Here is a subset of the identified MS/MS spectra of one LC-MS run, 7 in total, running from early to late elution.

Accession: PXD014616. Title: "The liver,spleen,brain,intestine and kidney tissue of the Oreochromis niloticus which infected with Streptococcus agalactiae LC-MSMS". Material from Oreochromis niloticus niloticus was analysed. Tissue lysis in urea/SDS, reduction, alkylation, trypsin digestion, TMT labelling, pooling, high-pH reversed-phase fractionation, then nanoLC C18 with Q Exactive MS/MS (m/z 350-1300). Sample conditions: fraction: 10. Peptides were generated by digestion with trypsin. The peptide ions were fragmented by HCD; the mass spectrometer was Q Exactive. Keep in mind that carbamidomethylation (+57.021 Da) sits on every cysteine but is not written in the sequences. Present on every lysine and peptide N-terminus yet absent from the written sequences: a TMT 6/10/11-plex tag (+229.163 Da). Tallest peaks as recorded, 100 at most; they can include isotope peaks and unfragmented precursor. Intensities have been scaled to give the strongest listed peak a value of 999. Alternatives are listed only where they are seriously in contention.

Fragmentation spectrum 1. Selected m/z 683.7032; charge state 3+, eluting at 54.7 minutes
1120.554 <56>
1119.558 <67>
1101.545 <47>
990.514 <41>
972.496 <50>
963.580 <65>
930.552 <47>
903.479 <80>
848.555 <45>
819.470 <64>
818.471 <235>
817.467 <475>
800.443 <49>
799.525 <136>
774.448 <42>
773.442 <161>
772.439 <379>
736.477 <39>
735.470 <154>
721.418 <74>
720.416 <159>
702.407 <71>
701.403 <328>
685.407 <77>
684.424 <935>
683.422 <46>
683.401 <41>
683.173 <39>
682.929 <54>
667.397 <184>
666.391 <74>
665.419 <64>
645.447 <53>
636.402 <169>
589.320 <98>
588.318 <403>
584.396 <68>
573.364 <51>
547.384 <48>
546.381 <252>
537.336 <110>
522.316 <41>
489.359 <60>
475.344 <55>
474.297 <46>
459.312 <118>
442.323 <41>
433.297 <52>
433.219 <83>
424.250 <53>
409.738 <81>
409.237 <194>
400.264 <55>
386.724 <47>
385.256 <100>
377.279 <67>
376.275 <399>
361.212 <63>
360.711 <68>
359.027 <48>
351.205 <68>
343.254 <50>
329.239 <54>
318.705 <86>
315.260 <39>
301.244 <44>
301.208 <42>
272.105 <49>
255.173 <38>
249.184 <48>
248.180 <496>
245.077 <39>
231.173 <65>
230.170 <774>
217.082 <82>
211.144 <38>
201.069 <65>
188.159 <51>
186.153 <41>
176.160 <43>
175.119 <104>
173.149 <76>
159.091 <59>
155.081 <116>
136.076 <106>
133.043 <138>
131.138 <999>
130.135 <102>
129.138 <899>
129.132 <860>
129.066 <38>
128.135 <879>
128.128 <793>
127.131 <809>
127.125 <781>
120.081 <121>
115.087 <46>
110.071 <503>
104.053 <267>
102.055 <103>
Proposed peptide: AATDLAMSELPPTHPIR
ID confidence: 99%
Chemical formula: C87[13C]4H150N23[15N]O27S; Monoisotopic mass: 2048.0928 Da; Precursor error: -2.4 ppm
Fragment matches: 102.055 (Imm-E), 104.053 (Imm-M), 110.071 (Imm-H), 127.125 (reporter), 127.131 (reporter), 128.128 (reporter), 128.135 (reporter), 129.132 (reporter), 129.138 (reporter), 130.135 (reporter), 131.138 (reporter), 175.119 (y1), 230.170 (tag ion), 231.173 (tag ion iso1), 301.208 (b1), 360.711 (y6^2), 361.212 (y6^2 iso1), 385.256 (y3), 409.237 (y7^2), 409.738 (y7^2 iso1), 433.219 (internal-PPTH), 522.316 (y4), 588.318 (b4), 589.320 (b4 iso1), 701.403 (b5), 702.407 (b5 iso1), 720.416 (y6), 721.418 (y6 iso1), 772.439 (b6), 773.442 (b6 iso1), 774.448 (b6 iso2), 800.443 (y7-17), 817.467 (y7), 818.471 (y7 iso1), 819.470 (y7 iso2), 903.479 (b7), 930.552 (y8), 972.496 (b8-18), 990.514 (b8), 1101.545 (b9-18), 1119.558 (b9), 1120.554 (b9 iso1)
Further peaks fit a co-eluting peptide: HGIVVIDECPGVGIK [z=3] - 376.275 (y1), 424.250 (b2), 489.359 (y2), 537.336 (b3), 546.381 (y3), 636.402 (b4), 645.447 (y4), 735.470 (b5), 799.525 (y6), 848.555 (b6), 963.580 (b7)

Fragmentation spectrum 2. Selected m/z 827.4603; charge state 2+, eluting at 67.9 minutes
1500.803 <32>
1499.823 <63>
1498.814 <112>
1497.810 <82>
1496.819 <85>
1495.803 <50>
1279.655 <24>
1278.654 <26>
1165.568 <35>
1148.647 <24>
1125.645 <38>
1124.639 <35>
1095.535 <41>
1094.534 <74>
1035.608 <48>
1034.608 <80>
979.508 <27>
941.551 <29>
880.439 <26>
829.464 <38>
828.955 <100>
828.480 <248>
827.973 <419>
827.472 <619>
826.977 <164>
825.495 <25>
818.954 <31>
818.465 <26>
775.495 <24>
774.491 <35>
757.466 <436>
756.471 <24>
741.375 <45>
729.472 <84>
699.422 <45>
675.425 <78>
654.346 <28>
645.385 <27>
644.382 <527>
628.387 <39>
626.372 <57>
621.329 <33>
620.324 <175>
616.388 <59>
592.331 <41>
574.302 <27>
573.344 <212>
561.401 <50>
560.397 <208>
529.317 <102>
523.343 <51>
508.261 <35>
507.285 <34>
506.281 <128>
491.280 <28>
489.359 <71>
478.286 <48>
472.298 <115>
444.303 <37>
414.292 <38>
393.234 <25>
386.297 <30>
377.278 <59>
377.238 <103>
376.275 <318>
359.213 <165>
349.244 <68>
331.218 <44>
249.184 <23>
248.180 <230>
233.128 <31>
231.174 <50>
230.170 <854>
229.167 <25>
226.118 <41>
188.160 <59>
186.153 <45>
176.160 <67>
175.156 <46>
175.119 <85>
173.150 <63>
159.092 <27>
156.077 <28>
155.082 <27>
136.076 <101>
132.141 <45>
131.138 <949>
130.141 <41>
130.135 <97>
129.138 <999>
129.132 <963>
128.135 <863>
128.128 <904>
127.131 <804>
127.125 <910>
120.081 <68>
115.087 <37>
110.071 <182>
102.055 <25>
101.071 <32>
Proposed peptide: FENPYVDAIK
ID confidence: 90%
Chemical formula: C72[13C]8H122N14[15N]2O21; Monoisotopic mass: 1652.9180 Da; Precursor error: -7.2 ppm
Fragment matches: 102.055 (Imm-E), 120.081 (Imm-F), 127.125 (reporter), 127.131 (reporter), 128.128 (reporter), 128.135 (reporter), 129.132 (reporter), 129.138 (reporter), 130.135 (reporter), 130.141 (reporter), 131.138 (reporter), 132.141 (reporter iso1), 136.076 (Imm-Y), 230.170 (tag ion), 231.174 (tag ion iso1), 349.244 (a1), 376.275 (y1), 377.238 (b1), 377.278 (y1 iso1), 478.286 (a2), 489.359 (y2), 506.281 (b2), 507.285 (b2 iso1), 560.397 (y3), 561.401 (y3 iso1), 592.331 (a3), 620.324 (b3), 621.329 (b3 iso1), 675.425 (y4), 757.466 (y5-17), 774.491 (y5), 775.495 (y5 iso1), 818.465 (p-18^2), 818.954 (p-17^2), 880.439 (b5), 979.508 (b6), 1034.608 (y7), 1035.608 (y7 iso1), 1094.534 (b7), 1095.535 (b7 iso1), 1148.647 (y8), 1165.568 (b8), 1278.654 (b9), 1279.655 (b9 iso1)

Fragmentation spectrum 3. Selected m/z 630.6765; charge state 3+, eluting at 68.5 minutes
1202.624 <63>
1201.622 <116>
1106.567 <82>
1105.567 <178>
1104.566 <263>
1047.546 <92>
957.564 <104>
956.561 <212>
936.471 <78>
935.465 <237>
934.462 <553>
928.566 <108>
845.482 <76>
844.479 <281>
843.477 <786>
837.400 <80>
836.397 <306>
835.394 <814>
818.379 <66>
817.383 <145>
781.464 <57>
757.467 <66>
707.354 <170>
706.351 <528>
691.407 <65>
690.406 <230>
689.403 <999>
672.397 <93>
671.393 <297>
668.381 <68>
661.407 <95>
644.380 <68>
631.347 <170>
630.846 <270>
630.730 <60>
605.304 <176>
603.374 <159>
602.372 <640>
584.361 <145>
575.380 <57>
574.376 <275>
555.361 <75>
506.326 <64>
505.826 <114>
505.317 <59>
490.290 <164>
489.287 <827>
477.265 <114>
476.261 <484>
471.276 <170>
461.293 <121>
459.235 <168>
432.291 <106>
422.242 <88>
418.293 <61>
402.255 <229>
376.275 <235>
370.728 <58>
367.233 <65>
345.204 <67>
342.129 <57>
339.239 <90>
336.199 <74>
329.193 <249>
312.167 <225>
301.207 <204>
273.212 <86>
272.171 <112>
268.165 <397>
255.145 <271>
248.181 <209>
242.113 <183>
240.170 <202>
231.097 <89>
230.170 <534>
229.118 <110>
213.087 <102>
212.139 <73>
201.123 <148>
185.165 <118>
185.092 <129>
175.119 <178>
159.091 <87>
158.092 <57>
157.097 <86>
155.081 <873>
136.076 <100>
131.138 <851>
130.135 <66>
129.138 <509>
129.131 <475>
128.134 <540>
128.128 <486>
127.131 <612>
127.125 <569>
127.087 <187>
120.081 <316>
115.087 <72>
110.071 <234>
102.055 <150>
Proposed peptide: ATSISPGLVETEFGPR
ID confidence: 99%
Chemical formula: C81[13C]4H137N20[15N]O27; Monoisotopic mass: 1889.0097 Da; Precursor error: -1.1 ppm
Fragment matches: 102.055 (Imm-E), 120.081 (Imm-F), 127.087 (internal-PG-28), 127.125 (reporter), 127.131 (reporter), 128.128 (reporter), 128.134 (reporter), 129.131 (reporter), 129.138 (reporter), 130.135 (reporter), 131.138 (reporter), 155.081 (internal-PG), 157.097 (internal-SP-28), 158.092 (y1-17), 175.119 (y1), 185.092 (internal-SP), 201.123 (internal-SI), 213.087 (internal-ET-18), 229.118 (internal-VE), 230.170 (tag ion), 231.097 (internal-ET), 242.113 (internal-SPG), 255.145 (y2-17), 268.165 (internal-PGL), 272.171 (y2), 273.212 (a1), 301.207 (b1), 312.167 (y3-17), 329.193 (y3), 367.233 (internal-PGLV), 402.255 (b2), 459.235 (y4-17), 461.293 (a3), 471.276 (b3-18), 476.261 (y4), 477.265 (y4 iso1), 489.287 (b3), 490.290 (b3 iso1), 574.376 (a4), 575.380 (a4 iso1), 584.361 (b4-18), 602.372 (b4), 603.374 (b4 iso1), 605.304 (y5), 661.407 (a5), 671.393 (b5-18), 672.397 (b5-18 iso1), 689.403 (b5), 690.406 (b5 iso1), 691.407 (b5 iso2), 706.351 (y6), 707.354 (y6 iso1), 817.383 (y7-18), 818.379 (y7-18 iso1), 835.394 (y7), 836.397 (y7 iso1), 837.400 (y7 iso2), 843.477 (b7), 844.479 (b7 iso1), 845.482 (b7 iso2), 928.566 (a8), 934.462 (y8), 935.465 (y8 iso1), 936.471 (y8 iso2), 956.561 (b8), 957.564 (b8 iso1), 1047.546 (y9), 1104.566 (y10), 1105.567 (y10 iso1), 1106.567 (y10 iso2), 1201.622 (y11), 1202.624 (y11 iso1)

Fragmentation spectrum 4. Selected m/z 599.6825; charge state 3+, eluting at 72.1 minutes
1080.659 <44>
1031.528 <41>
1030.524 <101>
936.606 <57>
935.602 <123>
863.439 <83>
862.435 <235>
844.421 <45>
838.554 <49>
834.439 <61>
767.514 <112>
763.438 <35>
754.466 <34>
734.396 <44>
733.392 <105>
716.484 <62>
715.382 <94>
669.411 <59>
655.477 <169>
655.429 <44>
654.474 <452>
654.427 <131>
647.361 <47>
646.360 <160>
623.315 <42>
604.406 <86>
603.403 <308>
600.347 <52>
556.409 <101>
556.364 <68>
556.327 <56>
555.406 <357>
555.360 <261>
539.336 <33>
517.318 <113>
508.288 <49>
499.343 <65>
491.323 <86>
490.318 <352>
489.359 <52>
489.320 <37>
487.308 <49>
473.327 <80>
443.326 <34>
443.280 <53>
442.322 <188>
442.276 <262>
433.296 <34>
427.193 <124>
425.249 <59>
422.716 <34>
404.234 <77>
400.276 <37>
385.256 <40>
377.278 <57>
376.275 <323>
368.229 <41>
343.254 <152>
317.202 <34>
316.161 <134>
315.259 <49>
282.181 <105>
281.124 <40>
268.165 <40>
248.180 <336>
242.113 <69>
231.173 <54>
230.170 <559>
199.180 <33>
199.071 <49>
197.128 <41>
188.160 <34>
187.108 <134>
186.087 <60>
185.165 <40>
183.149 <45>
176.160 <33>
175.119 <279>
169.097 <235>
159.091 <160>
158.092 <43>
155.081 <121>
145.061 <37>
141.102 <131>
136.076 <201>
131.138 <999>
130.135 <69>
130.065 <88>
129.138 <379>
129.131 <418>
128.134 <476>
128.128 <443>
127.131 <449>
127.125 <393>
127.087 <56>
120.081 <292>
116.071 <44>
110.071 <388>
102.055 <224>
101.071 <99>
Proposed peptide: SSIESEPALVLGPLR
ID confidence: 99%
Chemical formula: C77[13C]4H138N19[15N]O25; Monoisotopic mass: 1796.0247 Da; Precursor error: +0.6 ppm
Fragment matches: 102.055 (Imm-E), 127.125 (reporter), 127.131 (reporter), 128.128 (reporter), 128.134 (reporter), 129.131 (reporter), 129.138 (reporter), 130.135 (reporter), 131.138 (reporter), 158.092 (y1-17), 175.119 (y1), 230.170 (tag ion), 231.173 (tag ion iso1), 268.165 (internal-LGP), 282.181 (internal-PAL), 317.202 (b1), 368.229 (y3-17), 385.256 (y3), 404.234 (b2), 425.249 (y4-17), 442.276 (y4), 443.280 (y4 iso1), 489.320 (a3), 517.318 (b3), 555.360 (y5), 556.364 (y5 iso1), 646.360 (b4), 647.361 (b4 iso1), 654.427 (y6), 655.429 (y6 iso1), 715.382 (b5-18), 733.392 (b5), 734.396 (b5 iso1), 767.514 (y7), 834.439 (a6), 838.554 (y8), 844.421 (b6-18), 862.435 (b6), 863.439 (b6 iso1), 935.602 (y9), 936.606 (y9 iso1), 1030.524 (b8), 1031.528 (b8 iso1)

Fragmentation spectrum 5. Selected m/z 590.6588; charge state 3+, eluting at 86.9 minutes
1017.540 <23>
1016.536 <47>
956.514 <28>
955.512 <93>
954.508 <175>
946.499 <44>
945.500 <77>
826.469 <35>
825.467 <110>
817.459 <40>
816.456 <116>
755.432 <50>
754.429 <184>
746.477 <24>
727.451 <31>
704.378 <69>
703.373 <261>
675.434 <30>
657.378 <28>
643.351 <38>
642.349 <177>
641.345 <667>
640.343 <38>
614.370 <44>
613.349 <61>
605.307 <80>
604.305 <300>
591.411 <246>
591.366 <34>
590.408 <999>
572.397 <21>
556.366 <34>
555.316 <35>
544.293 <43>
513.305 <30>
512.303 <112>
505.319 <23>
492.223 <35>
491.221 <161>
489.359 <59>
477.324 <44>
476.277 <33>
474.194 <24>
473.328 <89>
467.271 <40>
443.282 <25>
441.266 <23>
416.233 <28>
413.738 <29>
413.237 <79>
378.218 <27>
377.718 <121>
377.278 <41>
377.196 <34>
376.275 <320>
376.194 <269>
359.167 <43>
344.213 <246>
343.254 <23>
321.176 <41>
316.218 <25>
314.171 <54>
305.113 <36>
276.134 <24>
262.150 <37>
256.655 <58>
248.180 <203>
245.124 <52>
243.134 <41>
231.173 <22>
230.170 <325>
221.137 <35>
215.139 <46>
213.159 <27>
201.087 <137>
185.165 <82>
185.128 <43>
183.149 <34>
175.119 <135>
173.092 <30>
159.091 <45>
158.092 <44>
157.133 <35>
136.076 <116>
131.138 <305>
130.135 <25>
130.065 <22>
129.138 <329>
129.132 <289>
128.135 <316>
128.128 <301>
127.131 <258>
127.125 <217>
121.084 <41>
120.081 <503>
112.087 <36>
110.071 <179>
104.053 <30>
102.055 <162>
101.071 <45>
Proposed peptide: NPAEIAELVLDNSR
ID confidence: 99%
Chemical formula: C73[13C]4H129N20[15N]O26; Monoisotopic mass: 1768.9522 Da; Precursor error: +1.3 ppm
Fragment matches: 102.055 (Imm-E), 112.087 (Imm-R-17), 127.125 (reporter), 127.131 (reporter), 128.128 (reporter), 128.135 (reporter), 129.132 (reporter), 129.138 (reporter), 130.135 (reporter), 131.138 (reporter), 157.133 (internal-IA-28), 158.092 (y1-17), 173.092 (internal-AE-28), 175.119 (y1), 185.128 (internal-IA), 185.165 (internal-LV-28), 201.087 (internal-AE), 213.159 (internal-LV), 215.139 (internal-EI-28), 230.170 (tag ion), 231.173 (tag ion iso1), 243.134 (internal-EI), 245.124 (y2-17), 262.150 (y2), 314.171 (internal-AEI), 316.218 (a1), 344.213 (b1), 359.167 (y3-17), 376.194 (y3), 377.196 (y3 iso1), 413.237 (internal-AELV), 441.266 (b2), 474.194 (y4-17), 491.221 (y4), 492.223 (y4 iso1), 512.303 (b3), 513.305 (b3 iso1), 604.305 (y5), 605.307 (y5 iso1), 613.349 (a4), 641.345 (b4), 642.349 (b4 iso1), 643.351 (b4 iso2), 703.373 (y6), 704.378 (y6 iso1), 754.429 (b5), 755.432 (b5 iso1), 816.456 (y7), 817.459 (y7 iso1), 825.467 (b6), 826.469 (b6 iso1), 945.500 (y8), 946.499 (y8 iso1), 954.508 (b7), 955.512 (b7 iso1), 956.514 (b7 iso2), 1016.536 (y9), 1017.540 (y9 iso1)

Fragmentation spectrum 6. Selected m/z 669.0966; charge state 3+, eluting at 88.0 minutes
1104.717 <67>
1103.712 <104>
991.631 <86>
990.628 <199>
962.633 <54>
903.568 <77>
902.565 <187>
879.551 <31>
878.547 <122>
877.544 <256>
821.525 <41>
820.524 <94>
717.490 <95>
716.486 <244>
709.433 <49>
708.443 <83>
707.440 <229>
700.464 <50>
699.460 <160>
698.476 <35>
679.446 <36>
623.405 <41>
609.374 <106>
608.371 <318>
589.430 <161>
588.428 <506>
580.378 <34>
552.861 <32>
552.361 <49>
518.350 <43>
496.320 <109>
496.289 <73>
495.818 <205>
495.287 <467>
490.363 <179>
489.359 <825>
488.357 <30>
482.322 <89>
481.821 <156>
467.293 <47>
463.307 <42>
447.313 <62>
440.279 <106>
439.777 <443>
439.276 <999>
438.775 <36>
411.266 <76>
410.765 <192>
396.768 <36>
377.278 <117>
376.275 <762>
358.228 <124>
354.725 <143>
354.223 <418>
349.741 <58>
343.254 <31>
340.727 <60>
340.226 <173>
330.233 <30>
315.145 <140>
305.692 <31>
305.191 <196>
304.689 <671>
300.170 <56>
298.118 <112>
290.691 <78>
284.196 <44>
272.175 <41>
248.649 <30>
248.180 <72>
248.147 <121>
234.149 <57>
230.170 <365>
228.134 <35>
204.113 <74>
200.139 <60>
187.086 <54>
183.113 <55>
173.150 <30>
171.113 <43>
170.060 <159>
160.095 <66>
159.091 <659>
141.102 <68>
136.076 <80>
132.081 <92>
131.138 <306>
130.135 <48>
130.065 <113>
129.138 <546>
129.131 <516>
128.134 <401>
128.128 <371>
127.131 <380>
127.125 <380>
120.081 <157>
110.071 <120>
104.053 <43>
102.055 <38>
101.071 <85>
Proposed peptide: QHLVLGLLWQVIK
ID confidence: 99%
Chemical formula: C91[13C]8H163N21[15N]2O20; Monoisotopic mass: 2004.2654 Da; Precursor error: +1.3 ppm
Fragment matches: 101.071 (Imm-Q), 110.071 (Imm-H), 127.125 (reporter), 127.131 (reporter), 128.128 (reporter), 128.134 (reporter), 129.131 (reporter), 129.138 (reporter), 130.135 (reporter), 131.138 (reporter), 159.091 (Imm-W), 160.095 (Imm-W iso1), 171.113 (internal-LG), 200.139 (internal-QV-28), 228.134 (internal-QV), 230.170 (tag ion), 248.147 (b2^2), 248.649 (b2^2 iso1), 272.175 (internal-LW-28), 284.196 (internal-LGL), 300.170 (internal-LW), 304.689 (b3^2), 305.191 (b3^2 iso1), 305.692 (b3^2 iso2), 315.145 (internal-WQ), 330.233 (a1), 354.223 (b4^2), 354.725 (b4^2 iso1), 358.228 (b1), 376.275 (y1), 377.278 (y1 iso1), 410.765 (b5^2), 411.266 (b5^2 iso1), 439.276 (b6^2), 439.777 (b6^2 iso1), 440.279 (b6^2 iso2), 467.293 (a2), 489.359 (y2), 490.363 (y2 iso1), 495.287 (b2), 495.818 (b7^2), 496.289 (b2 iso1), 496.320 (b7^2 iso1), 552.361 (b8^2), 552.861 (b8^2 iso1), 580.378 (a3), 588.428 (y3), 589.430 (y3 iso1), 608.371 (b3), 609.374 (b3 iso1), 679.446 (a4), 698.476 (y4-18), 699.460 (y10^2), 707.440 (b4), 708.443 (b4 iso1), 709.433 (b10^2), 716.486 (y4), 717.490 (y4 iso1), 820.524 (b5), 821.525 (b5 iso1), 877.544 (b6), 878.547 (b6 iso1), 879.551 (b6 iso2), 902.565 (y5), 903.568 (y5 iso1), 962.633 (a7), 990.628 (b7), 991.631 (b7 iso1), 1103.712 (b8), 1104.717 (b8 iso1)

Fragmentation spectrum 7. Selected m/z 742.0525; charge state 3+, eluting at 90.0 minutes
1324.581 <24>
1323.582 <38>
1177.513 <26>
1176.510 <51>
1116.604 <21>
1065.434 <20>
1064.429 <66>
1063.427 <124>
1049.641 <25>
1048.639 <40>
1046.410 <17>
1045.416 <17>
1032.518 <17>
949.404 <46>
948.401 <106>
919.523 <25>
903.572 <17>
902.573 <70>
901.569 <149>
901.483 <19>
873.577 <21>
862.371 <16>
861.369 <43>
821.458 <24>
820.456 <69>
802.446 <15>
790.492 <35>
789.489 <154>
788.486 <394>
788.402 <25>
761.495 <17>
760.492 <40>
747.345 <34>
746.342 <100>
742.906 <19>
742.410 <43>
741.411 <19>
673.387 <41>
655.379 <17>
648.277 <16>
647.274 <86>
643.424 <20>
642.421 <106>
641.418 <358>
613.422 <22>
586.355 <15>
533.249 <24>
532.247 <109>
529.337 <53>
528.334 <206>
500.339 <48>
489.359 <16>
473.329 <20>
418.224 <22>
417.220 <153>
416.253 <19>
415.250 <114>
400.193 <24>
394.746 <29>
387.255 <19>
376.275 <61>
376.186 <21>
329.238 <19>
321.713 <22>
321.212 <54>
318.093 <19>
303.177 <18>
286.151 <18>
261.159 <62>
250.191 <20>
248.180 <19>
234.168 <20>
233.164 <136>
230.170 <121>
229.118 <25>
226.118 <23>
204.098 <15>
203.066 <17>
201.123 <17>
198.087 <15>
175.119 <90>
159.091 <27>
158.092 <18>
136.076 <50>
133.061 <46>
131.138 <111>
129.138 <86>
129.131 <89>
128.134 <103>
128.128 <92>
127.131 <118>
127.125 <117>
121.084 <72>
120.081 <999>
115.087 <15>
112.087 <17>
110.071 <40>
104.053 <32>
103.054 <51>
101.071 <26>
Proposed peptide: GQILFIFIDSDVDDNQR
ID confidence: 99%
Chemical formula: C96[13C]4H155N24[15N]O32; Monoisotopic mass: 2223.1375 Da; Precursor error: -0.8 ppm
Fragment matches: 101.071 (Imm-Q), 112.087 (Imm-R-17), 120.081 (Imm-F), 121.084 (Imm-F iso1), 127.125 (reporter), 127.131 (reporter), 128.128 (reporter), 128.134 (reporter), 129.131 (reporter), 129.138 (reporter), 131.138 (reporter), 158.092 (y1-17), 175.119 (y1), 201.123 (internal-ID-28), 203.066 (internal-DS), 229.118 (internal-ID), 230.170 (tag ion), 233.164 (internal-LF-28), 234.168 (internal-LF-28 iso1), 261.159 (internal-LF), 286.151 (y2-17), 303.177 (y2), 318.093 (internal-DSD), 376.186 (internal-FID), 387.255 (a2), 400.193 (y3-17), 415.250 (b2), 416.253 (b2 iso1), 417.220 (y3), 418.224 (y3 iso1), 500.339 (a3), 528.334 (b3), 529.337 (b3 iso1), 532.247 (y4), 533.249 (y4 iso1), 613.422 (a4), 641.418 (b4), 642.421 (b4 iso1), 643.424 (b4 iso2), 647.274 (y5), 648.277 (y5 iso1), 746.342 (y6), 747.345 (y6 iso1), 760.492 (a5), 761.495 (a5 iso1), 788.486 (b5), 789.489 (b5 iso1), 790.492 (b5 iso2), 861.369 (y7), 862.371 (y7 iso1), 873.577 (a6), 901.569 (b6), 902.573 (b6 iso1), 903.572 (b6 iso2), 948.401 (y8), 949.404 (y8 iso1), 1045.416 (y9-18), 1046.410 (y9-18 iso1), 1048.639 (b7), 1049.641 (b7 iso1), 1063.427 (y9), 1064.429 (y9 iso1), 1065.434 (y9 iso2), 1176.510 (y10), 1177.513 (y10 iso1), 1323.582 (y11), 1324.581 (y11 iso1)